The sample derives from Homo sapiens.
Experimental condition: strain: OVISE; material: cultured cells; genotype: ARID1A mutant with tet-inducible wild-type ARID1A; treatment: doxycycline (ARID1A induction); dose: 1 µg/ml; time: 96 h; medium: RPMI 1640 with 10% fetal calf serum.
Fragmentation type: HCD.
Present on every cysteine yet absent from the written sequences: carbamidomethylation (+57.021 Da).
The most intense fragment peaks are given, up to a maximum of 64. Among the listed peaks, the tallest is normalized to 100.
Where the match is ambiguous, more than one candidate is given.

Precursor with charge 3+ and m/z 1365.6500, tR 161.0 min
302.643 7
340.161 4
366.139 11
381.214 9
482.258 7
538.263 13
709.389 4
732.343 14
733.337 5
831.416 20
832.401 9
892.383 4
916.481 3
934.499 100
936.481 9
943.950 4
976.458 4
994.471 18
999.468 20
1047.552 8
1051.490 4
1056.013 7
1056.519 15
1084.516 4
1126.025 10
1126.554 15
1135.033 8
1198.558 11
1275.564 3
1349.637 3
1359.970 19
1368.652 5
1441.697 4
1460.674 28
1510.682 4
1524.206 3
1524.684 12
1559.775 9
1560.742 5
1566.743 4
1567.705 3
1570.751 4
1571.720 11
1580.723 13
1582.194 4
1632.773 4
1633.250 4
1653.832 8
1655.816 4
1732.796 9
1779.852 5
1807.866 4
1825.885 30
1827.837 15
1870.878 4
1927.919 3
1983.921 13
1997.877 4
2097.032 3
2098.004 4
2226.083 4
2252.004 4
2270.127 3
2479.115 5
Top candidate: AISHEGHVYGFGLSNYHQLGTPGTESCFIPQNLTSFK via the M+1 peak, probability 90%
Molecular formula: C184H269N49O56S | Calculated monoisotopic mass: 4092.9428 Da | Intensity explained: 61% | Bonds covered: 19 of 36 | Protein match: Regulator of chromosome condensation (RCC1, P18754) | Taxon: Homo sapiens | Order not shown by the fragments: A1-E5, G6-H7, G12-L13, S14-Y16, H17-Q18, P22-T24, S26-F28, P30-Q31, N32-L33, S35-K37
Peaks accounted for:
340.161 → internal PQN
381.214 → y3
482.258 → y4
538.263 → b5
709.389 → y6
732.343 → b7
831.416 → b8
916.481 → y8-H2O
934.499 → y8
976.458 → b9-H2O
994.471 → b9
999.468 → b18^2+
1051.490 → b10
1056.013 → b19^2+
1056.519 → b19^2+ isotope
1084.516 → b20^2+
1126.025 → b21-H2O^2+
1135.033 → b21^2+
1198.558 → b11
1368.652 → b13
1441.697 → y12
1524.206 → b28^2+
1570.751 → y13
1571.720 → b29-H2O^2+
1580.723 → b29^2+
1732.796 → b16
1807.866 → y16-H2O
1825.885 → y16
1983.921 → y18
2097.032 → y19